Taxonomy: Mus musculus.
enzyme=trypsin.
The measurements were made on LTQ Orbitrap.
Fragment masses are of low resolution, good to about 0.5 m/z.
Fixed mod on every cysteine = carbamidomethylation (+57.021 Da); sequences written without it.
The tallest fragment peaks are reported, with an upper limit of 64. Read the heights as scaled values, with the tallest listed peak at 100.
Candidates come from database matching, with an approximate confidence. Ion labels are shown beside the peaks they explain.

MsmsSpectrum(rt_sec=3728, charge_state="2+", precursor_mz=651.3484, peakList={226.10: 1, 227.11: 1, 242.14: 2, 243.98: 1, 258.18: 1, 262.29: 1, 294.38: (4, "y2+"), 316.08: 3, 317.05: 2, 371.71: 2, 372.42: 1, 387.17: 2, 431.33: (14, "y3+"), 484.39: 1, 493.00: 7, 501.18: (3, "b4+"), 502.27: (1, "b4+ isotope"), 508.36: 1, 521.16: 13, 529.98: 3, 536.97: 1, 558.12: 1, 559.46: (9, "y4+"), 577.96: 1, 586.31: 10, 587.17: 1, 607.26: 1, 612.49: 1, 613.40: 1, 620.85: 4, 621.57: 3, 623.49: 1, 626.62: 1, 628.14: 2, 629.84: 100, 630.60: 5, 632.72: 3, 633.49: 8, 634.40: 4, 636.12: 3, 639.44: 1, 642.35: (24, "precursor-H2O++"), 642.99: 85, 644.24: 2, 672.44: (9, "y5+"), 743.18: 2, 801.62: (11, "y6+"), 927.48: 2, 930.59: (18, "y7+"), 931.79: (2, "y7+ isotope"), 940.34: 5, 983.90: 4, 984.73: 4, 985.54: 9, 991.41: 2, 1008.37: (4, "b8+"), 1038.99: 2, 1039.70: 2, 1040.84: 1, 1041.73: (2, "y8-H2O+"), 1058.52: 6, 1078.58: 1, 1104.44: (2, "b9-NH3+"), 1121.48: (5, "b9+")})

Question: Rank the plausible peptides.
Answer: ELEEELQHLR[+6.0201]
Confidence: probable, 90%